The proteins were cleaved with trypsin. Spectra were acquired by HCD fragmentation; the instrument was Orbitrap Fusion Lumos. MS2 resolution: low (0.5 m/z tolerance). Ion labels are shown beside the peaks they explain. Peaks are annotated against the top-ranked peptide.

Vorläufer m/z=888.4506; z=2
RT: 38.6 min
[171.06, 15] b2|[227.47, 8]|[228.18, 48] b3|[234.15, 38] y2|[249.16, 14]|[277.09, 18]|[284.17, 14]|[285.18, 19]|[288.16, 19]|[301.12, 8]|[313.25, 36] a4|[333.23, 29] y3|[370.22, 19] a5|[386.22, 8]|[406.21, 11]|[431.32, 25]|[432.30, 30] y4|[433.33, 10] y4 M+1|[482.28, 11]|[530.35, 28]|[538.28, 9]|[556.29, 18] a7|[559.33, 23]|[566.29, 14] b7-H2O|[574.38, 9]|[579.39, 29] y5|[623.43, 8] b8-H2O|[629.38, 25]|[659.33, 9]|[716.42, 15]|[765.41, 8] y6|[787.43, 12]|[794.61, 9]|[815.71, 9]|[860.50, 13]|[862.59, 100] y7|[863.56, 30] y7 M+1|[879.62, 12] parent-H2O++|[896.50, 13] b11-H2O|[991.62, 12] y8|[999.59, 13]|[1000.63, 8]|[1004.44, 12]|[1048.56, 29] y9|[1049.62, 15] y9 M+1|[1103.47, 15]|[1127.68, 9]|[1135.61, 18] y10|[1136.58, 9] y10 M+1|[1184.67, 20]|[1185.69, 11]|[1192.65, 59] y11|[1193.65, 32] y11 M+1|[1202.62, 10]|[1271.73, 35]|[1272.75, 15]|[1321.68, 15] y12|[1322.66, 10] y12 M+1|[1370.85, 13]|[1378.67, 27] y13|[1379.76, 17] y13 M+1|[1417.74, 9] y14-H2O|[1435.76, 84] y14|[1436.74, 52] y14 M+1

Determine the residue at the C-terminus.
Residue: lysine (K).

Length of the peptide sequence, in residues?
Residues: 18.

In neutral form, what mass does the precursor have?
1774.887 Da, calculated as (m/z − 1.00728) × 2.

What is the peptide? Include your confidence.
GLGIGGEGSGEPWFVVSK, probability 99%

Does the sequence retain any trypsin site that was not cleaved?
It has none.

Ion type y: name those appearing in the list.
y2, y3, y4, y5, y6, y7, y8, y9, y10, y11, y12, y13 and y14.

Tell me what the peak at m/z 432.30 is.
At m/z 432.30: y4, corresponding to the last 4 residues (VVSK), charge 1+.

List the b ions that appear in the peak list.
b2 and b3.